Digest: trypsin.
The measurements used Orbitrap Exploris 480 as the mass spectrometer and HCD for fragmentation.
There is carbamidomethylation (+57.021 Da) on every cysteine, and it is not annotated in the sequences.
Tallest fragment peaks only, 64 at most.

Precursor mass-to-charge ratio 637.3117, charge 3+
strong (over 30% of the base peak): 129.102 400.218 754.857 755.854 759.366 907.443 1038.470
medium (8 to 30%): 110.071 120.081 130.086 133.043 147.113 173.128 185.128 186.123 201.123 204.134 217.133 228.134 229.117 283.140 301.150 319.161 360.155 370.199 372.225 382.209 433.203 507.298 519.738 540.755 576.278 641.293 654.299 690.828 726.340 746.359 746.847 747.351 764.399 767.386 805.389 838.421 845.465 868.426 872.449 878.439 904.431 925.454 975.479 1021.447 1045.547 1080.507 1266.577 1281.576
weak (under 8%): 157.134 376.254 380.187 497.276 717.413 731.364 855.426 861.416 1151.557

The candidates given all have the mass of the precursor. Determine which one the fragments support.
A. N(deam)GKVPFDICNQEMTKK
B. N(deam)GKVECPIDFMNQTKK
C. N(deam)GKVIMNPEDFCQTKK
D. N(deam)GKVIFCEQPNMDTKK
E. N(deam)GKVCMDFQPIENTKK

Chosen: A (N(deam)GKVPFDICNQEMTKK). Count the b and y ions that match: 18 for A, 6 for B, 8 for C, 6 for D and 6 for E.

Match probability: 98%
Labelled peaks: 120.08 F immonium; 129.10 y(1)-H2O+; 130.09 y(1)-NH3+; 133.04 C(cam) immonium; 147.11 y(1)+; 186.12 internal-GK; 201.12 internal-DI-CO; 229.12 internal-DI; 283.14 b(3)-H2O+; 301.15 b(3)+; 360.16 internal-PFD; 372.23 a(4)+; 376.25 y(3)+; 380.19 b(7)++; 382.21 b(4)-H2O+; 400.22 b(4)+; 497.28 b(5)+; 507.30 y(4)+; 519.74 y(8)++; 576.28 y(9)++; 746.85 y(12)-H2O++; 747.35 y(12)-H2O++ 13C; 755.85 y(12)++; 759.37 b(7)+; 764.40 y(6)+; 805.39 y(13)++; 855.43 b(8)-NH3+; 861.42 y(7)-NH3+; 872.45 b(8)+; 878.44 y(7)+; 1021.45 y(8)-NH3+; 1038.47 y(8)+; 1151.56 y(9)+; 1266.58 y(10)+